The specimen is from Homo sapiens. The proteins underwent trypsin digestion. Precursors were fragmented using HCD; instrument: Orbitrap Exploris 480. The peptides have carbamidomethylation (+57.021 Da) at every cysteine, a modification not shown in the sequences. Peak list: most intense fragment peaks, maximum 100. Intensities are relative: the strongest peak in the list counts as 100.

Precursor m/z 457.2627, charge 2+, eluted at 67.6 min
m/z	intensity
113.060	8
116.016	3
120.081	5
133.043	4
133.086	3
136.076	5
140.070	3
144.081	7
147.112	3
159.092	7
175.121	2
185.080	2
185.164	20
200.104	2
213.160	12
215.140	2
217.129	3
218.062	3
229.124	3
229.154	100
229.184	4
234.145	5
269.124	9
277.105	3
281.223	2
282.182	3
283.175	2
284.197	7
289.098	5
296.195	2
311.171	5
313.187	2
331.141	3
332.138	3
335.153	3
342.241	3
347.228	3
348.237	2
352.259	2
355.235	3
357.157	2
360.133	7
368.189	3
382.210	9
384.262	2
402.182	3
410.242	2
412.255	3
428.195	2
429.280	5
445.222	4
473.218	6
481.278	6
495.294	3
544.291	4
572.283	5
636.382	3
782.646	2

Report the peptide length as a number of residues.
9 residues.

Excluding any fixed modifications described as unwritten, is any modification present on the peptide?
No, none.

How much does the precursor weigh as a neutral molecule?
Take the m/z, subtract 1.00728, multiply what remains by 2, and you get 912.511 Da.

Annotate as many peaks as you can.
229.154 y2, 342.241 y3, 213.160 b2, 284.197 b3, 355.235 b4, 412.255 b5, 572.283 b6, 185.164 a2, 384.262 a5, 544.291 a6, 200.104 internal AAG, 289.098 internal AGC, 331.141 internal GCI, 360.133 internal AAGC, 402.182 internal AGCI, 428.195 internal GCIP, 133.043 immonium C(cam)

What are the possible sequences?
IVAAGCIPL
Certainty: almost certain